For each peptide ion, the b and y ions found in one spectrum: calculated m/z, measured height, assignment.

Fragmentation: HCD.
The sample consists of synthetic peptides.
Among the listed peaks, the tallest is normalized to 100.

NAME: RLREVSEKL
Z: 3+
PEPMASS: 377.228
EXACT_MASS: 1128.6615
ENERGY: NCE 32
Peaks
[132.102,42] <y1>;
[213.650,11] <b3++>;
[260.197,8] <y2>;
[270.192,6] <b2>;
[278.172,33] <b4++>;
[327.706,14] <b5++>;
[371.222,59] <b6++>;
[426.294,3] <b3>;
[435.743,100] <b7++>;
[476.271,3] <y4>;
[499.791,89] <b8++>;
[654.405,3] <b5>;
[741.437,2] <b6>;
[870.479,3] <b7>
END

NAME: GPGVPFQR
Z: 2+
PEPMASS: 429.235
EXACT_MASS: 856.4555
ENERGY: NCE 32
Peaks
[155.081,18] <b2>;
[175.119,7] <y1>;
[212.103,32] <b3>;
[274.153,4] <y4++>;
[303.178,2] <y2>;
[311.171,5] <b4>;
[450.246,3] <y3>;
[547.299,100] <y4>;
[646.367,2] <y5>;
[703.389,13] <y6>
END

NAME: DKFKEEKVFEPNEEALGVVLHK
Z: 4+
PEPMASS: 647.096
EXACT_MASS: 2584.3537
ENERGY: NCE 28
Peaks
[147.113,11] <y1>;
[244.129,8] <b2>;
[284.172,18] <y2>;
[326.711,14] <y6++>;
[383.253,22] <y7++>;
[397.256,12] <y3>;
[418.771,7] <y8++>;
[453.240,6] <b7++>;
[459.906,7] <b11+++>;
[483.293,3] <y9++>;
[496.324,22] <y4>;
[497.921,7] <b12+++>;
[502.774,4] <b8++>;
[540.935,13] <b13+++>;
[576.308,8] <b9++>;
[583.949,24] <b14+++>;
[595.393,11] <y5>;
[607.628,12] <b15+++>;
[640.830,16] <b10++>;
[646.683,55] <y17+++>;
[652.414,100] <y6>;
[746.378,14] <b12++>;
[765.498,30] <y7>;
[781.418,9] <y20+++>;
[791.417,8] <y14++>;
[810.899,34] <b13++>;
[836.535,29] <y8>;
[875.420,49] <b14++>;
[910.939,90] <b15++>;
[965.578,6] <y9>;
[967.481,7] <b16++>;
[995.991,16] <b17++>;
[1280.652,7] <b10>
END

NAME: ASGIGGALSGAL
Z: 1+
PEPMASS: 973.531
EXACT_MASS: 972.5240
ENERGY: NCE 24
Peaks
[216.098,2] <b3>;
[260.160,1] <y3>;
[329.182,7] <b4>;
[347.193,6] <y4>;
[386.203,8] <b5>;
[443.225,10] <b6>;
[460.277,17] <y5>;
[514.262,60] <b7>;
[531.314,9] <y6>;
[588.335,11] <y7>;
[627.346,71] <b8>;
[645.357,37] <y8>;
[714.378,44] <b9>;
[758.441,7] <y9>;
[771.400,30] <b10>;
[815.462,24] <y10>;
[842.437,100] <b11>;
[902.494,3] <y11>
END

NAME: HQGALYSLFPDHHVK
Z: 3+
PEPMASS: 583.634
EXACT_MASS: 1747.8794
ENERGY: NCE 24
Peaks
[147.113,6] <y1>;
[246.181,3] <y2>;
[260.653,4] <y4++>;
[266.125,8] <b2>;
[335.669,3] <b6++>;
[366.693,34] <y6++>;
[379.185,12] <b7++>;
[383.240,3] <y3>;
[394.183,2] <b4>;
[435.727,5] <b8++>;
[440.227,19] <y7++>;
[496.769,3] <y8++>;
[507.267,11] <b5>;
[509.261,3] <b9++>;
[520.299,8] <y4>;
[540.285,5] <y9++>;
[621.817,3] <y10++>;
[635.326,4] <y5>;
[670.331,12] <b6>;
[683.831,3] <b12++>;
[732.379,100] <y6>;
[742.388,14] <y13++>;
[752.360,8] <b13++>;
[757.363,27] <b7>;
[801.894,6] <b14++>;
[806.418,8] <y14++>;
[870.447,47] <b8>;
[879.447,25] <y7>;
[992.531,4] <y8>;
[1017.515,12] <b9>;
[1079.563,5] <y9>;
[1229.595,2] <b11>
END

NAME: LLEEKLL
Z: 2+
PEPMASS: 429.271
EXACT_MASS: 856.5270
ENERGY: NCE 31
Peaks
[132.102,20] <y1>;
[227.175,53] <b2>;
[245.186,15] <y2>;
[373.281,53] <y3>;
[502.324,29] <y4>;
[613.356,100] <b5>;
[631.366,69] <y5>;
[726.440,11] <b6>;
[744.450,37] <y6>
END

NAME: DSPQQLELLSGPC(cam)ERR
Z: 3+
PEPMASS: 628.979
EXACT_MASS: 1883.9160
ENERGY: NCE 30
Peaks
[166.114,8] <y2++>;
[175.119,4] <y1>;
[203.066,12] <b2>;
[331.220,4] <y2>;
[387.687,2] <y6++>;
[431.203,6] <y7++>;
[487.745,6] <y8++>;
[544.287,18] <y9++>;
[608.809,34] <y10++>;
[665.351,58] <y11++>;
[729.380,100] <y12++>;
[793.409,50] <y13++>;
[841.936,82] <y14++>
END

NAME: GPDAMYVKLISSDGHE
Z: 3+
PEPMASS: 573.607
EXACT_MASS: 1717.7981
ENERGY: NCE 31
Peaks
[148.060,74] <y1>;
[155.081,33] <b2>;
[270.108,60] <b3>;
[285.119,13] <y2>;
[341.146,18] <b4>;
[342.141,23] <y3>;
[457.168,5] <y4>;
[472.186,10] <b5>;
[488.252,8] <b9++>;
[493.251,26] <y9++>;
[542.785,16] <y10++>;
[544.200,18] <y5>;
[624.317,29] <y11++>;
[631.232,100] <y6>;
[635.249,6] <b6>;
[689.837,37] <y12++>;
[725.356,37] <y13++>;
[734.318,13] <b7>;
[744.316,45] <y7>;
[782.869,69] <y14++>;
[857.400,32] <y8>;
[975.497,13] <b9>;
[985.495,25] <y9>;
[1084.563,7] <y10>
END

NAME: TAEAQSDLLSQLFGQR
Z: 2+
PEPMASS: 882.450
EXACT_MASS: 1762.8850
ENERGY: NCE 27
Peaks
[173.092,36] <b2>;
[175.119,25] <y1>;
[302.135,51] <b3>;
[360.199,53] <y3>;
[373.172,29] <b4>;
[507.267,39] <y4>;
[620.352,30] <y5>;
[703.289,15] <b7>;
[748.410,17] <y6>;
[816.373,18] <b8>;
[835.442,100] <y7>;
[948.526,63] <y8>;
[1061.610,23] <y9>;
[1176.637,42] <y10>;
[1263.669,80] <y11>;
[1391.728,30] <y12>;
[1462.765,23] <y13>
END

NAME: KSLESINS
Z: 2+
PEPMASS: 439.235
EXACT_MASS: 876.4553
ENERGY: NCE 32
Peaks
[106.050,87] <y1>;
[216.134,8] <b2>;
[220.093,61] <y2>;
[329.218,14] <b3>;
[458.261,33] <b4>;
[545.293,100] <b5>;
[658.377,46] <b6>;
[772.420,9] <b7>
END

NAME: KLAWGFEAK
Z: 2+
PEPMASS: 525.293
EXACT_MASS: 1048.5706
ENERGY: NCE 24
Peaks
[147.113,17] <y1>;
[218.150,71] <y2>;
[242.186,22] <b2>;
[313.223,12] <b3>;
[347.193,4] <y3>;
[461.245,1] <y8++>;
[494.261,4] <y4>;
[499.303,10] <b4>;
[551.282,25] <y5>;
[556.324,2] <b5>;
[703.393,2] <b6>;
[737.362,29] <y6>;
[808.399,100] <y7>;
[832.435,47] <b7>;
[903.472,16] <b8>;
[921.483,75] <y8>
END

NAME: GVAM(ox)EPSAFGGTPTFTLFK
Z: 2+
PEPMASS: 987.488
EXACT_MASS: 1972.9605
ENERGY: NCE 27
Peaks
[147.113,3] <y1>;
[157.097,1] <b2>;
[228.134,9] <b3>;
[294.181,9] <y2>;
[375.170,11] <b4>;
[407.265,5] <y3>;
[504.212,22] <b5>;
[508.313,7] <y4>;
[601.265,3] <b6>;
[655.381,4] <y5>;
[688.297,3] <b7>;
[735.885,27] <y14++>;
[759.334,10] <b8>;
[800.406,5] <y15++>;
[853.482,28] <y7>;
[873.924,6] <y16++>;
[906.403,11] <b9>;
[909.443,9] <y17++>;
[954.529,5] <y8>;
[963.424,1] <b10>;
[1011.551,11] <y9>;
[1068.572,46] <y10>;
[1121.493,5] <b12>;
[1215.641,33] <y11>;
[1286.678,10] <y12>;
[1373.710,8] <y13>;
[1470.763,100] <y14>;
[1599.805,12] <y15>
END

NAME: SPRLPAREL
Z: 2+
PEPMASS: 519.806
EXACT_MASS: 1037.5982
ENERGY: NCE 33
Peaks
[132.102,28] <y1>;
[185.092,12] <b2>;
[261.145,3] <y2>;
[276.169,4] <b5++>;
[341.193,25] <b3>;
[389.738,47] <b7++>;
[427.764,22] <y7++>;
[454.259,40] <b8++>;
[476.290,18] <y8++>;
[488.283,7] <y4>;
[585.336,100] <y5>;
[622.367,25] <b6>;
[698.420,56] <y6>
END